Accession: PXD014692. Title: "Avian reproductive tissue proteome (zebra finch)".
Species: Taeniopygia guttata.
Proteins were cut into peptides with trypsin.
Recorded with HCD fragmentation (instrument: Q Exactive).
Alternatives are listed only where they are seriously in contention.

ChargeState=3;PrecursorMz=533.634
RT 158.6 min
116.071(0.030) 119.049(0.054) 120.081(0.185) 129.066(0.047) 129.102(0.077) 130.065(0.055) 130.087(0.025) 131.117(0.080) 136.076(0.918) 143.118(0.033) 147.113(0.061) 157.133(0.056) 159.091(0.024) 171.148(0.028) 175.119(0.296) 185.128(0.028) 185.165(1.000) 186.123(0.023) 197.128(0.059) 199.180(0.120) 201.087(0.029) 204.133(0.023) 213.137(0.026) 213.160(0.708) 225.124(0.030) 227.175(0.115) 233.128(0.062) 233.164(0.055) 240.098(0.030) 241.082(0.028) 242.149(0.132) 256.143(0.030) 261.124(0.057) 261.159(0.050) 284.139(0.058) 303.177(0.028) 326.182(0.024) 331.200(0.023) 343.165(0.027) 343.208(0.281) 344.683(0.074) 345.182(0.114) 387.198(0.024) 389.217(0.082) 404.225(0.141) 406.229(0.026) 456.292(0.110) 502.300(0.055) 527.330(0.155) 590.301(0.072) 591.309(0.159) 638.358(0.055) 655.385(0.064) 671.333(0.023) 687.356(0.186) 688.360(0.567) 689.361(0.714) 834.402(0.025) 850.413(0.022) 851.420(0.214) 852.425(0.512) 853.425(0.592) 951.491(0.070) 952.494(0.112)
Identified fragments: 175.119 -> y1; 343.208 -> y3; 120.081 -> F immonium; 527.330 -> y5; 242.149 -> b2; 456.292 -> y4; 389.217 -> b3; 655.385 -> y6; 638.358 -> y6-NH3; 502.300 -> b4; 225.124 -> b2-NH3; 326.182 -> y3-NH3
Rank 1: LQFILAEEQAIPAR - near certain
Modified residues: none | Explained intensity: 16% | Precursor neutral mass: 1597.880 Da